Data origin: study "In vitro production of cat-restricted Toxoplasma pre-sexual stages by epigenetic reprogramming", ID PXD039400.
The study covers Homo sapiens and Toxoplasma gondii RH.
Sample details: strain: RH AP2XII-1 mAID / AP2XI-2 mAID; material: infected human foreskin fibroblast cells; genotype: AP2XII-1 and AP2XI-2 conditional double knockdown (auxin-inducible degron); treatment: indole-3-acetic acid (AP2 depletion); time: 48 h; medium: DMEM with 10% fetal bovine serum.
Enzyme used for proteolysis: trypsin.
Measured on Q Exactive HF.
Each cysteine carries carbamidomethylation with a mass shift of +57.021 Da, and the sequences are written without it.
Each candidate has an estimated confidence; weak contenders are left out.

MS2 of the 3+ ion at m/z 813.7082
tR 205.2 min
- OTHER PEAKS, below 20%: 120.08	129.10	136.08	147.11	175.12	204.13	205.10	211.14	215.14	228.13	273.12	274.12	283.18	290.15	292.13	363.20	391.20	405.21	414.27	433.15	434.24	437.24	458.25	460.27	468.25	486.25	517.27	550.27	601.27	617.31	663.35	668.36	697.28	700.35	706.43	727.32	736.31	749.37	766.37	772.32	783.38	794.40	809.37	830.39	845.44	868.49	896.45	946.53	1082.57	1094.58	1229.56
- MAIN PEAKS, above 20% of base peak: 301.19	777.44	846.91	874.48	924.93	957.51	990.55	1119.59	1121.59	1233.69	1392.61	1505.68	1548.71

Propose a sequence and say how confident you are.
SGQCSAGVYCGFAHSVDELLPGK
Conf.: 99%

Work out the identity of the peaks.
301.19 -> y3, 846.91 -> y15^2, 1094.58 -> y10, 273.12 -> b3, 414.27 -> y4, 433.15 -> b4, 120.08 -> Imm-F, 204.13 -> y2, 136.08 -> Imm-Y, 283.18 -> y3-H2O, 147.11 -> y1, 129.10 -> y1-H2O

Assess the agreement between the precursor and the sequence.
We calculate m/z 813.7071, so the error is +1.3 ppm.

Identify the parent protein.
Zinc finger (CCCH type) motif-containing protein (BN1205_015560, A0A0F7V437, Toxoplasma gondii), residues 143 to 165.